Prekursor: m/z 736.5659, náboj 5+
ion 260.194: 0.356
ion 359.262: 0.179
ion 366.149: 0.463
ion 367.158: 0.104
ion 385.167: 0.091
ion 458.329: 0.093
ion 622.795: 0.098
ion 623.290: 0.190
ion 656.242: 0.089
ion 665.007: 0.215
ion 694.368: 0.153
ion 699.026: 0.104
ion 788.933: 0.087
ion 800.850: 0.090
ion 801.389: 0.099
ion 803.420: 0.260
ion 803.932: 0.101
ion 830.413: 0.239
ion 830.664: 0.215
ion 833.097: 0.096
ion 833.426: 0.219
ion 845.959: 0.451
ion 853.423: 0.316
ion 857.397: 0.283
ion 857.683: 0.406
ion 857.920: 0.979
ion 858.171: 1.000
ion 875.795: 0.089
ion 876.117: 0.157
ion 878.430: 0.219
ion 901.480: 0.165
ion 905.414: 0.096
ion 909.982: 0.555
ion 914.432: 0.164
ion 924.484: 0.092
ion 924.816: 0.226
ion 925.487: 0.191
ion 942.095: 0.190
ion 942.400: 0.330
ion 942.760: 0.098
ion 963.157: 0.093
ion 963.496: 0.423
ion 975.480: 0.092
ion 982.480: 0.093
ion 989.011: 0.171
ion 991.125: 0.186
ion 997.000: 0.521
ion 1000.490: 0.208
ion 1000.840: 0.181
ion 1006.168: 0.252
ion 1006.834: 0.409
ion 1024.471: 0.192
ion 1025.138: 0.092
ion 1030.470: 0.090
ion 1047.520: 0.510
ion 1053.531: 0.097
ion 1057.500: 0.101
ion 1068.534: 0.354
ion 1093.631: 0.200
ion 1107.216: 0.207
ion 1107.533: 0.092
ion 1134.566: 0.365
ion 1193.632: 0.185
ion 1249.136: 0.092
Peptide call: TMQDSVEDFKTKYEEEIN[+0.9840]KRTAAENDFVVLK (confidence 50%) / TMQDSVEDFKTKYEEEINKRTAAENDFVVLK as its M+1 isotope (confidence 35%)
From protein: Keratin, type II cytoskeletal 4 (KRT4, P19013)
Organism: Homo sapiens
Annotated peaks (top candidate):
ion 260.194: 0.356 y2+
ion 359.262: 0.179 y3+
ion 366.149: 0.463 ?
ion 367.158: 0.104 ?
ion 385.167: 0.091 ?
ion 458.329: 0.093 y4+
ion 622.795: 0.098 ?
ion 623.290: 0.190 ?
ion 656.242: 0.089 ?
ion 665.007: 0.215 ?
ion 694.368: 0.153 ?
ion 699.026: 0.104 ?
ion 788.933: 0.087 ?
ion 800.850: 0.090 ?
ion 801.389: 0.099 ?
ion 803.420: 0.260 y14++
ion 803.932: 0.101 ?
ion 830.413: 0.239 ?
ion 830.664: 0.215 ?
ion 833.097: 0.096 ?
ion 833.426: 0.219 y21+++
ion 845.959: 0.451 ?
ion 853.423: 0.316 ?
ion 857.397: 0.283 ?
ion 857.683: 0.406 ?
ion 857.920: 0.979 ?
ion 858.171: 1.000 ?
ion 875.795: 0.089 ?
ion 876.117: 0.157 y22+++
ion 878.430: 0.219 ?
ion 901.480: 0.165 ?
ion 905.414: 0.096 ?
ion 909.982: 0.555 ?
ion 914.432: 0.164 ?
ion 924.484: 0.092 y16++
ion 924.816: 0.226 ?
ion 925.487: 0.191 ?
ion 942.095: 0.190 ?
ion 942.400: 0.330 ?
ion 942.760: 0.098 ?
ion 963.157: 0.093 ?
ion 963.496: 0.423 y8+
ion 975.480: 0.092 ?
ion 982.480: 0.093 ?
ion 989.011: 0.171 y17++
ion 991.125: 0.186 ?
ion 997.000: 0.521 ?
ion 1000.490: 0.208 ?
ion 1000.840: 0.181 ?
ion 1006.168: 0.252 ?
ion 1006.834: 0.409 ?
ion 1024.471: 0.192 ?
ion 1025.138: 0.092 ?
ion 1030.470: 0.090 ?
ion 1047.520: 0.510 ?
ion 1053.531: 0.097 y18++
ion 1057.500: 0.101 ?
ion 1068.534: 0.354 y27+++
ion 1093.631: 0.200 ?
ion 1107.216: 0.207 ?
ion 1107.533: 0.092 ?
ion 1134.566: 0.365 ?
ion 1193.632: 0.185 ?
ion 1249.136: 0.092 ?

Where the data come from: Species of origin: Homo sapiens. Experimental condition: material: urine; method: MStern blot, Q Exactive, 75 min gradient, DDA. Protein digestion was performed with trypsin. Tandem mass spectra were obtained by HCD.